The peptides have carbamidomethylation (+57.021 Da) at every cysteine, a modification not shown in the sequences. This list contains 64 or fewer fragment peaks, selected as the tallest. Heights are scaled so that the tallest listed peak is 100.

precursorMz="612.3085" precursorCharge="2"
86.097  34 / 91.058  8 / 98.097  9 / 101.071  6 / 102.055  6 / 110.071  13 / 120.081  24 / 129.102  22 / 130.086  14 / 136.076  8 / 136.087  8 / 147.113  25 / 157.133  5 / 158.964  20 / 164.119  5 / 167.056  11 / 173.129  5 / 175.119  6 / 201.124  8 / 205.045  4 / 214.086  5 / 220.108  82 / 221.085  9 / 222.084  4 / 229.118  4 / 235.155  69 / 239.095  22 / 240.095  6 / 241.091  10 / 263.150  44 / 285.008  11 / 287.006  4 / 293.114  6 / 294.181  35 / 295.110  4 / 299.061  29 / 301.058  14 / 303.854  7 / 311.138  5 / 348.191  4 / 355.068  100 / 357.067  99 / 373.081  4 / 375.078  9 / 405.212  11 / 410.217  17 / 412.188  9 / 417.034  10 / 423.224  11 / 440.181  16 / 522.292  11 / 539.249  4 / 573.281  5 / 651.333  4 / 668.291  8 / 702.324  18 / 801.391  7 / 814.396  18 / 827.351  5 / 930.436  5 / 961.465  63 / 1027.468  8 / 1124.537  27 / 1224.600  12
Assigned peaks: 98.097 = a1, 102.055 = Imm-E, 110.071 = Imm-H, 120.081 = Imm-F, 129.102 = y1-H2O, 130.086 = y1-NH3, 136.076 = Imm-Y, 147.113 = y1, 235.155 = a2, 263.150 = b2, 294.181 = y2, 405.212 = y3-H2O, 410.217 = b3, 423.224 = y3, 440.181 = internal-FYE, 522.292 = y4, 539.249 = internal-FYEV, 573.281 = b4, 651.333 = y5, 702.324 = b5, 801.391 = b6, 814.396 = y6, 930.436 = b7, 961.465 = y7
Peptide candidates:
1) [+26.0157]-VHFYEVEFK [80%]
2) other [20%]
Precursor neutral mass: 1222.602 Da

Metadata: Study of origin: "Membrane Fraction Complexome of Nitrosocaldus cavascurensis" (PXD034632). The sample under study is from Candidatus Nitrosocaldus cavascurensis. The sample: material: cell membrane fraction; medium: freshwater medium with 1 mM ammonium chloride and 1 mM pyruvate; setting: bioreactor batch culture at 68 °C, pH 7.0; extract: n-dodecyl-beta-D-maltoside solubilized membrane proteins, blue-native PAGE gel bands. The peptides come from proteins digested with trypsin. Analysis was carried out on Q Exactive HF. Where isotope peaks gave a fragment's charge, it was converted to its singly charged m/z.